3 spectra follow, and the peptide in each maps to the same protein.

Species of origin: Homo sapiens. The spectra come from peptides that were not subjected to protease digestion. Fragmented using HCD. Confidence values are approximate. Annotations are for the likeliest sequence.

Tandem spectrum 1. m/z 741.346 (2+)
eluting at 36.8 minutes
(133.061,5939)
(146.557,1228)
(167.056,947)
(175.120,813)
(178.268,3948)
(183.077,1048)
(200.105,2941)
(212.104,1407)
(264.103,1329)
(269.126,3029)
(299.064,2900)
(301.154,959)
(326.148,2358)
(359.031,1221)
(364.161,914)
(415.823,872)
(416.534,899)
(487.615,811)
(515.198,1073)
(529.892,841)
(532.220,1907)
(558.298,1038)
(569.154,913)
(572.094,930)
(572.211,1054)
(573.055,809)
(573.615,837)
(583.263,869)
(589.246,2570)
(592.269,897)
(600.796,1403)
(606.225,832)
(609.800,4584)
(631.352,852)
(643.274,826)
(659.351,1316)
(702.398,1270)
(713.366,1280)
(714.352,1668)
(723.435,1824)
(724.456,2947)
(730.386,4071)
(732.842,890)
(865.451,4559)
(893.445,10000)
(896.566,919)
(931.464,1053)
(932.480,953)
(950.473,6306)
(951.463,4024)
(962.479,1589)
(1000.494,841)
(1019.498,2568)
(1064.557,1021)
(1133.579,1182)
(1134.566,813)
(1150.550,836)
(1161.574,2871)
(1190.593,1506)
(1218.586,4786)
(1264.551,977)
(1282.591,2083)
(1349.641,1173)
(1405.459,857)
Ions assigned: 133.061 -> y1 +N; 264.103 -> y2 +M; 532.220 -> y5 +PNG; 589.246 -> y6 +G; 1282.591 -> y12; 200.105 -> b2 +AQ; 301.154 -> b3 +T; 558.298 -> b5 +TR; 659.351 -> b6 +T; 730.386 -> b7 +A; 893.445 -> b8 +Y; 950.473 -> b9 +G; 1161.574 -> b11 +PN; 1218.586 -> b12 +G; 609.800 -> b12 2+; 1349.641 -> b13 +M; 515.198 -> y5-NH3; 572.211 -> y6-NH3; 183.077 -> b2-NH3; 713.366 -> b7-NH3; 932.480 -> b9-H2O; 600.796 -> b12-H2O 2+; 631.352 -> a6; 702.398 -> a7; 865.451 -> a8; 1133.579 -> a11; 1190.593 -> a12; 732.842 -> p-NH3 2+; 212.104 -> internal PN; 269.126 -> internal GPN; 326.148 -> internal GPNG
Match: AQTTRTAYGPNGMN, probability 0.99

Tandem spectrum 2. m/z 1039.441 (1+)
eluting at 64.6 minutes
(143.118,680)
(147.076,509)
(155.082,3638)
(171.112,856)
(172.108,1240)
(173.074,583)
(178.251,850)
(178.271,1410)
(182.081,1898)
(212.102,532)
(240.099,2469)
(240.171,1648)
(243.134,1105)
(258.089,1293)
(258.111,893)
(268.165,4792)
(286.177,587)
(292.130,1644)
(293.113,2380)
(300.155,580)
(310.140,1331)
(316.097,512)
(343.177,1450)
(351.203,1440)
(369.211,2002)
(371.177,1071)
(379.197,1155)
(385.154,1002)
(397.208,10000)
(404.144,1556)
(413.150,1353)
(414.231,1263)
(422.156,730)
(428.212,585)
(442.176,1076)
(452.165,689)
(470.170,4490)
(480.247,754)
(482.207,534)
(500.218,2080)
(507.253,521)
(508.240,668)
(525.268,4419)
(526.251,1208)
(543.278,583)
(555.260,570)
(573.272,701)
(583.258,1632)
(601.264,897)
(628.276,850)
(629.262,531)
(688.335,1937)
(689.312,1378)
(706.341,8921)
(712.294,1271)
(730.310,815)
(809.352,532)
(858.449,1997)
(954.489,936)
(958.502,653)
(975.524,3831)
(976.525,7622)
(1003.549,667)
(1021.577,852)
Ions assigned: 182.081 -> y1 +Y; 310.140 -> y2 +Q; 706.341 -> y6; 809.352 -> y7 +C; 601.264 -> b6; 730.310 -> b7 +E; 292.130 -> y2-H2O; 688.335 -> y6-H2O; 689.312 -> y6-NH3; 413.150 -> b4-H2O; 470.170 -> b5-H2O; 583.258 -> b6-H2O; 712.294 -> b7-H2O; 573.272 -> a6; 258.089 -> internal CPG; 268.165 -> internal PGL; 300.155 -> internal GLE; 371.177 -> internal CPGL; 397.208 -> internal PGLE; 428.212 -> internal GLEQ; 525.268 -> internal PGLEQ
Match: ETCPGLEQY, probability 0.99

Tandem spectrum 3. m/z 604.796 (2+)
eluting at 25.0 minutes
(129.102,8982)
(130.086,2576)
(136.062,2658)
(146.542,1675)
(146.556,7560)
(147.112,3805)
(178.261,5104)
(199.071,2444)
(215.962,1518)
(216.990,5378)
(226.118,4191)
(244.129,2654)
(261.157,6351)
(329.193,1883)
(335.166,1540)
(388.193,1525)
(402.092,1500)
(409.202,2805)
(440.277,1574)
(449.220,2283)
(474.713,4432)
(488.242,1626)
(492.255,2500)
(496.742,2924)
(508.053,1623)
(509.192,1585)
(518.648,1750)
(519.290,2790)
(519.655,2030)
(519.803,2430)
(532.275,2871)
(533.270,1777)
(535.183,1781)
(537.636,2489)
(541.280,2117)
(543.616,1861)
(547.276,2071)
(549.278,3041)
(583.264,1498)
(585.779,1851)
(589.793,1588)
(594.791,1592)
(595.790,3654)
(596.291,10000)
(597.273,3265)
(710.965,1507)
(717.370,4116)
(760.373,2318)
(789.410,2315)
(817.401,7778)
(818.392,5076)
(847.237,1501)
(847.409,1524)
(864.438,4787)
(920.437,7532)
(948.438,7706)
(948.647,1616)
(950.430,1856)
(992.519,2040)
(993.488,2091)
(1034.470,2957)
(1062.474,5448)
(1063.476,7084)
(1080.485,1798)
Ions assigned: 147.112 -> y1 +K; 261.157 -> y2 +N; 449.220 -> y4 +GM; 329.193 -> b3 +RTA; 492.255 -> b4 +Y; 549.278 -> b5 +G; 760.373 -> b7 +PN; 817.401 -> b8 +G; 409.202 -> b8 2+; 948.438 -> b9 +M; 474.713 -> b9 2+; 1062.474 -> b10 +N; 129.102 -> y1-H2O; 130.086 -> y1-NH3; 244.129 -> y2-NH3; 1034.470 -> y10-H2O; 920.437 -> a9; 595.790 -> p-H2O 2+; 596.291 -> p-NH3 2+; 1063.476 -> b10 iso1
Match: RTAYGPNGMNK, probability 0.99

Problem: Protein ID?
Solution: T-complex protein 1 subunit theta (CCT8, P50990).

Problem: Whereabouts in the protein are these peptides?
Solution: AQTTRTAYGPNGMN (40-53), RTAYGPNGMNK (44-54), ETCPGLEQY (428-436).

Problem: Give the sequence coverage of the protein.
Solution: Out of 548 residues, 24; that is 4%.